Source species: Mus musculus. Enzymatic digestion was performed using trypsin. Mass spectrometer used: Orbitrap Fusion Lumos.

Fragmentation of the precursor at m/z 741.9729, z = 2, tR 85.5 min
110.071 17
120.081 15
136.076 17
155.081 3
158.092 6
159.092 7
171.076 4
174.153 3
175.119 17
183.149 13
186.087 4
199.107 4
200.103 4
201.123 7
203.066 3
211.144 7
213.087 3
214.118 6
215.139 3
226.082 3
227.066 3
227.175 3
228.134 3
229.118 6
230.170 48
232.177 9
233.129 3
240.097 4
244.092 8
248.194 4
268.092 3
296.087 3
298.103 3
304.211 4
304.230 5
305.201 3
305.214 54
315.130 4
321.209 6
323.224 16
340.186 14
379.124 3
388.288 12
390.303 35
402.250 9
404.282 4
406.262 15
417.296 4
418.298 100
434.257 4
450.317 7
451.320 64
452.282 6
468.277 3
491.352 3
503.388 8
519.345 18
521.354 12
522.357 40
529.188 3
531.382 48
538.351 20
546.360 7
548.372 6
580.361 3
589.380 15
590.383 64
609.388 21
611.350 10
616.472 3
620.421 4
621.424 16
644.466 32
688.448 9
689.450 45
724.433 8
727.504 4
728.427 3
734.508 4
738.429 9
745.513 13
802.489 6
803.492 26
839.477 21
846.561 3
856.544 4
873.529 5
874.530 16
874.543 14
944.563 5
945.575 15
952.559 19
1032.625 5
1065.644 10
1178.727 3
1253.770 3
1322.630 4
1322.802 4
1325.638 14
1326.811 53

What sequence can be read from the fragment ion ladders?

The 2+ precursor at m/z 741.9729 corresponds to a neutral mass of 1481.931 Da.

Stepping through the y ions from the C-terminus, beginning from water plus a proton (19.018):
y1 451.320: +432.302 = K(+304.21)
y2 538.351: +87.031 = S
y3 609.388: +71.037 = A
y4 738.429: +129.041 = E
y5 839.477: +101.048 = T
y6 952.559: +113.082 = L/I
y7 1065.644: +113.085 = L/I
The whole peptide (MH+) lies 417.29 above the last y ion, matching L/I with the terminal +304.21

b ions, from the N-terminus, starting at a proton (1.007):
b1 418.298: +417.291 = L/I with the terminal +304.21
b2 531.382: +113.084 = L/I
b3 644.466: +113.084 = L/I
b4 745.513: +101.047 = T
b 1032.625: +287.112 = a gap consistent with T + W
Last b -> MH+ - H2O (whole peptide): 432.30 = K(+304.21)

We match the spectrum to (+304.21)-LILTEASK(+304.21), calculated mass 1481.931 Da. These steps cannot tell L from I.

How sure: 99%
Annotation:
451.320  y1 +K(+304.21)
538.351  y2 +S
609.388  y3 +A
738.429  y4 +E
839.477  y5 +T
952.559  y6 +L
1065.644  y7 +I
418.298  b1 +(+304.21)-L
531.382  b2 +I
644.466  b3 +L
745.513  b4 +T
1032.625  b7 +EAS
727.504  b4-H2O
856.544  b5-H2O
390.303  a1
503.388  a2
616.472  a3
305.214  intact tag